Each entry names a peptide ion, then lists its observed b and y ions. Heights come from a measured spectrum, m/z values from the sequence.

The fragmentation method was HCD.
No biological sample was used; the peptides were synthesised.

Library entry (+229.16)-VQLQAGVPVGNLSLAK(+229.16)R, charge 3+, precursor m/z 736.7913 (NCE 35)
175.119 18 y1
302.211 2 y3++
329.239 36 b1
358.753 3 y4++
402.269 3 y5++
457.297 43 b2
458.811 4 y6++
515.832 4 y7++
532.377 2 y2
544.343 9 y8++
570.381 26 b3
593.877 2 y9++
603.414 5 y3
642.404 100 y10++
691.938 6 y11++
698.440 29 b4
716.498 4 y4
720.448 14 y12++
755.967 16 y13++
769.477 18 b5
803.530 15 y5
819.996 13 y14++
826.498 69 b6
876.538 11 y15++
916.614 5 y6
925.567 55 b7
940.568 15 y16++
1017.627 9 b16++
1030.657 5 y7
1087.678 20 y8
1121.688 2 b9
1178.709 1 b10
1186.747 7 y9
1283.800 61 y10
1292.752 1 b11
1382.868 2 y11
1439.890 6 y12
1510.927 5 y13
1638.985 2 y14

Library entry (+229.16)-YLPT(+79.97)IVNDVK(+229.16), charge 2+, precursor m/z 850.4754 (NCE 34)
376.276 33 y1
393.234 75 b1
475.344 48 y2
506.318 100 b2
590.371 7 y3
603.370 2 b3
704.414 19 y4
803.482 15 y5
916.567 14 y6
1194.633 4 y8
1225.607 2 b8

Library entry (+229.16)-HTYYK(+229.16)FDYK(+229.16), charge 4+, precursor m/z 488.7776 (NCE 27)
234.642 11 b2++
270.173 6 y2++
316.174 27 b3++
367.229 33 b1
376.276 72 y1
384.559 91 b5+++
397.705 13 b4++
401.221 7 y4++
433.581 22 b6+++
441.257 4 y6+++
468.277 41 b2
471.924 71 b7+++
539.339 87 y2
576.334 56 b5++
579.850 80 y5++
631.340 25 b3
649.869 8 b6++
654.366 49 y3
661.381 100 y6++
707.382 24 b7++
742.913 12 y7++
801.434 23 y4

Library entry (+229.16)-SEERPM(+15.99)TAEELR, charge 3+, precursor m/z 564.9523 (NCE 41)
175.119 73 y1
288.203 100 y2
317.202 13 b1
366.198 23 b4++
417.246 17 y3
446.245 39 b2
481.734 2 y8++
538.766 2 b7++
546.288 11 y4
574.284 10 b8++
575.287 30 b3
617.325 52 y5
624.306 2 y10++
638.806 7 b9++
703.327 7 b10++
718.373 23 y6
731.389 2 b4
759.869 1 b11++
865.408 1 y7
962.461 1 y8

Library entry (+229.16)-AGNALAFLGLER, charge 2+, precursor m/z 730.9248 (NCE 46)
175.119 94 y1
301.207 23 b1
304.162 8 y2
358.229 20 b2
417.246 4 y3
472.272 60 b3
474.267 14 y4
543.309 100 b4
587.351 10 y5
656.393 79 b5
727.430 91 b6
734.420 6 y6
805.457 10 y7
874.498 26 b7
918.541 7 y8
987.582 5 b8
989.578 7 y9
1044.604 6 b9
1103.621 3 y10
1160.642 6 y11